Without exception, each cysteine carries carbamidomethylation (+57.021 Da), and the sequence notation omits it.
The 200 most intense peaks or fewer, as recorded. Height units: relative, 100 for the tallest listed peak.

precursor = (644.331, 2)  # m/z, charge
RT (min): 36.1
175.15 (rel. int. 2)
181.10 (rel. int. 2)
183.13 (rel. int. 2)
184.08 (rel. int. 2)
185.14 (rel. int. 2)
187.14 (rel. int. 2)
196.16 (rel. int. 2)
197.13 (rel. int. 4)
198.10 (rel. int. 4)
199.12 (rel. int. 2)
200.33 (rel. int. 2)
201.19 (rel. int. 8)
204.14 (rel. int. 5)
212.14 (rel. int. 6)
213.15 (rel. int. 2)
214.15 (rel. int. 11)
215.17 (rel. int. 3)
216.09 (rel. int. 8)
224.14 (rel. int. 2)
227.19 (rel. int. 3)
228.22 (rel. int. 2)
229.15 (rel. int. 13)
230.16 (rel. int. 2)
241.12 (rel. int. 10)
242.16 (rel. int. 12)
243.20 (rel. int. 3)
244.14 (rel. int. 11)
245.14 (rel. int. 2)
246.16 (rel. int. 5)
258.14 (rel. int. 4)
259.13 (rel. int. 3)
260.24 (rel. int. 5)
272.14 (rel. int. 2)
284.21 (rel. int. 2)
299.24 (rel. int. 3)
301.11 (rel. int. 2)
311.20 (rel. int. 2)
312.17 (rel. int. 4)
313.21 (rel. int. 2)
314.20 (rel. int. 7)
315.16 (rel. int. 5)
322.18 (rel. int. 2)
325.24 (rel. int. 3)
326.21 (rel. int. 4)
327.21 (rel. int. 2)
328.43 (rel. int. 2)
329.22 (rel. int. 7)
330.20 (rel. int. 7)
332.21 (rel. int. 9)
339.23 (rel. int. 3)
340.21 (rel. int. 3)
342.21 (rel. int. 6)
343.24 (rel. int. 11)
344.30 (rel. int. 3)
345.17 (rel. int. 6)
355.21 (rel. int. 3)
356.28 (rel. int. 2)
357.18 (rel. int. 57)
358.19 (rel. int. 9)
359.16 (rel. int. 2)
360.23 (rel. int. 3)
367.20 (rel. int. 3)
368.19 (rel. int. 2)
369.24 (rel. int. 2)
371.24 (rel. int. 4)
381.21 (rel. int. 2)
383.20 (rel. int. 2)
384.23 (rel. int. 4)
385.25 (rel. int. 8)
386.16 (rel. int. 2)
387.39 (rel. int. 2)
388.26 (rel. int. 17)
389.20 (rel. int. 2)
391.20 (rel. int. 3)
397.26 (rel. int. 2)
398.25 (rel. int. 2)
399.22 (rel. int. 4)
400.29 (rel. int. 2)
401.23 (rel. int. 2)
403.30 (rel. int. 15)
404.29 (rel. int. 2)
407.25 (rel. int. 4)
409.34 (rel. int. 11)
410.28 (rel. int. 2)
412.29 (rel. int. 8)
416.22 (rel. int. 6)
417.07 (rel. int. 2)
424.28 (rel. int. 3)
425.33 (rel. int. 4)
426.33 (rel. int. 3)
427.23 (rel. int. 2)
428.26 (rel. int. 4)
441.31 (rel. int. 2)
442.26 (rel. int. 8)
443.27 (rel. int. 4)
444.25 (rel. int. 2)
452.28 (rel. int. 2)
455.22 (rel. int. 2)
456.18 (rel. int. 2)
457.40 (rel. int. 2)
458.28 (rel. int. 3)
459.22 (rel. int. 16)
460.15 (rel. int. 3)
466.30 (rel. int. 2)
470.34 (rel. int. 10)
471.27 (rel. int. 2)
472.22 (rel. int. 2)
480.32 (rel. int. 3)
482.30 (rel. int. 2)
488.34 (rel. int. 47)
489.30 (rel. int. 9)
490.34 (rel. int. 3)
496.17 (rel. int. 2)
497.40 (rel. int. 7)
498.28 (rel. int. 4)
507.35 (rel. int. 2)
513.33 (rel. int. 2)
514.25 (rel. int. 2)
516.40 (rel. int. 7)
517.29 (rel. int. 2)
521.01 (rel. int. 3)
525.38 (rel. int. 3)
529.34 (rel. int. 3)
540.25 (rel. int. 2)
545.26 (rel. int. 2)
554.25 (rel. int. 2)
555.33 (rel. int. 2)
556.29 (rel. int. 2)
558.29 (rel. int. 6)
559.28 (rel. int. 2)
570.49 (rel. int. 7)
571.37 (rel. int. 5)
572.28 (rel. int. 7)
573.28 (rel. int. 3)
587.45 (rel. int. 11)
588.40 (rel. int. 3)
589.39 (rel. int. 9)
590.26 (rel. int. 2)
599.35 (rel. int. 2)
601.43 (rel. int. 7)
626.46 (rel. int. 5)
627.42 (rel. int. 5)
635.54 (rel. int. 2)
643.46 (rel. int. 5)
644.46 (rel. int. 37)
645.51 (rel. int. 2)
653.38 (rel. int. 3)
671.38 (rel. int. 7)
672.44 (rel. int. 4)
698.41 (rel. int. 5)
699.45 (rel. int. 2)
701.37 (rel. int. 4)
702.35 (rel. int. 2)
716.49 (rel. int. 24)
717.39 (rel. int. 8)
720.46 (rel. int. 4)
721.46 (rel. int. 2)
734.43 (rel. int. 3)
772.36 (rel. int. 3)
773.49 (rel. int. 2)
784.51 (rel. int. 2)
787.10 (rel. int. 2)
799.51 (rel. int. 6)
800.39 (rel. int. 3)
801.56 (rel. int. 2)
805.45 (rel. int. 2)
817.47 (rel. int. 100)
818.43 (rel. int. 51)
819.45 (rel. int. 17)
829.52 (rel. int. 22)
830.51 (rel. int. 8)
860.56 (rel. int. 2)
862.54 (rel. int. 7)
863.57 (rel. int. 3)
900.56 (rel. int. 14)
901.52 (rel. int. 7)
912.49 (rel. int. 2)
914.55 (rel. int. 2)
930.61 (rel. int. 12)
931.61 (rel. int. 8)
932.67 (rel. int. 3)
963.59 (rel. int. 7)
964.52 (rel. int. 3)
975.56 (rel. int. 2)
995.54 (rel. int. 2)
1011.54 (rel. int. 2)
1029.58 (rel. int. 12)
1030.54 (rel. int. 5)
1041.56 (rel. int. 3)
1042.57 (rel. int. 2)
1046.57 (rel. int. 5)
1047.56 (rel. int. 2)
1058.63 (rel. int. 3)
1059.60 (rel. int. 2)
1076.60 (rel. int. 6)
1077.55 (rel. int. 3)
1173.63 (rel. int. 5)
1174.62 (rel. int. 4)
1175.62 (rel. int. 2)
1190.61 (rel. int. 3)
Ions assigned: y2 at 204.14, y3 at 332.21, y4 at 403.30, y5 at 516.40, y6 at 587.45, y7 at 716.49, y8 at 829.52, y9 at 900.56, y10 at 1029.58, b3 at 388.26, b4 at 459.22, b5 at 572.28, b6 at 701.37, b7 at 772.36, y3-H2O at 314.20, y4-H2O at 385.25, y7-H2O at 698.41, b2-H2O at 241.12, b2-NH3 at 242.16, b3-NH3 at 371.24, b5-H2O at 554.25, a3 at 360.23, y4-H2O 13C at 386.16, b3 13C at 389.20, y4 13C at 404.29, b4 13C at 460.15, y5 13C at 517.29, b5 13C at 573.28, y6 13C at 588.40, b6 13C at 702.35, y7 13C at 717.39, y8 13C at 830.51, y9 13C at 901.52, y10 13C at 1030.54
Assignment: (carb)-SQEAIEALAQGK
ID confidence: 85%
Modified residues: carbamylation on the N-terminus; Monoisotopic mass: 1286.6466 Da; Explained intensity: 23%; Backbone bonds with an ion: 9 of 11; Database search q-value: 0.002

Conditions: An anaerobic enrichment culture dominated by Acetobacterium wieringae (with a minor Comamonas sp.) was grown on H2/bicarbonate with or without isoprene to find proteins involved in isoprene reduction to methylbutene. Label-free comparative metaproteomics of replicate cultures from both conditions was combined with metagenome-assembled genomes. Proteins were subjected to digestion with trypsin. Mass spectrometer: Orbitrap Fusion Lumos. Fragmentation method: HCD. The fragment scans are low resolution (about ±0.5 m/z).